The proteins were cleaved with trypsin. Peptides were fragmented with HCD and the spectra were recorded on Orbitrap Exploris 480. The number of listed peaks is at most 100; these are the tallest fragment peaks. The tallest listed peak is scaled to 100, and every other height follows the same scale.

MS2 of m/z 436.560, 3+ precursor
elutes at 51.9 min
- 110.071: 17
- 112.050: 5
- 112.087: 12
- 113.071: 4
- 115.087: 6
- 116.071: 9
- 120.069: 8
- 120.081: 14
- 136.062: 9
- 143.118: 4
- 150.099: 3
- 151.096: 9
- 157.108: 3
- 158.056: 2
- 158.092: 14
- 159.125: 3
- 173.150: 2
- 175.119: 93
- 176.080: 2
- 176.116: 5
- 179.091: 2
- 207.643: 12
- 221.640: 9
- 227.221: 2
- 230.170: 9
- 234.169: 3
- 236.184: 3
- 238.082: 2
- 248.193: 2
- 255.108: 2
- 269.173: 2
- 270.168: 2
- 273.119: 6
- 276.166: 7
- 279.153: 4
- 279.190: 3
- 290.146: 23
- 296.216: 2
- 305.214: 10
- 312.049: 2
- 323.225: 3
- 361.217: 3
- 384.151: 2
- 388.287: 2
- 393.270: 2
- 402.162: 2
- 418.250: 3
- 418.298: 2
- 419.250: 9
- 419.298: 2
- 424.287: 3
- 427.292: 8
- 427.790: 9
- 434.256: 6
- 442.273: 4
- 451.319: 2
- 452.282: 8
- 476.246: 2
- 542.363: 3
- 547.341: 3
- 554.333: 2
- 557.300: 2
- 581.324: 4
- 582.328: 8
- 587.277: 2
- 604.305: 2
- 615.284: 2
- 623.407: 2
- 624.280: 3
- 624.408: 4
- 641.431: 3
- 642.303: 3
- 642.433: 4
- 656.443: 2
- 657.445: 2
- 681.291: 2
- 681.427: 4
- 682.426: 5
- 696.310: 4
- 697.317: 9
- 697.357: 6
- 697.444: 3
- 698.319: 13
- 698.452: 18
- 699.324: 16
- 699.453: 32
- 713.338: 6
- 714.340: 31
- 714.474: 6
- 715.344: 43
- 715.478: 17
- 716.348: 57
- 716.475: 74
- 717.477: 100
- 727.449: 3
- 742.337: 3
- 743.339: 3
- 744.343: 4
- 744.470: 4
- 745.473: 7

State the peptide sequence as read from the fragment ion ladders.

Precursor: m/z 436.560; charge: 3+; neutral mass: 1306.658 Da.

y ions in order from the C-terminus, measured from water plus a proton (19.018):
y1 175.119: +156.101 = R
y? 361.217: +186.098 = a gap consistent with W, or S + V
y? 476.246: +115.029 = D
y? 604.305: +128.059 = Q
From the end of the y ladder to the whole peptide (MH+): 703.36 = a gap of unknown composition

b series from the N-terminal end, starting value H+ (1.007):
b1 442.273: +441.266 = H with the terminal +304.21
b2 557.300: +115.027 = D

The complement of y 604.305 lies 147.07 from b 557.300: F

From these steps alone: (tmtpro)-HDFQD[gap 186.098]R.

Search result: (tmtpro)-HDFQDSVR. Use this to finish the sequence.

Gap 186.098 -> SV (186.100)
Its calculated mass is 1306.659 Da, and the precursor gives 1306.658.

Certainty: 0.99
Ions assigned: 110.071 (imm H), 112.087 (imm R-NH3), 120.081 (imm F), 157.108 (y1-H2O), 158.092 (y1-NH3), 175.119 (y1), 221.640 (b1(2+)), 279.153 (b2(2+)), 305.214 (cleaved tag), 361.217 (y3), 442.273 (b1), 476.246 (y4), 557.300 (b2), 587.277 (y5-NH3), 604.305 (y5)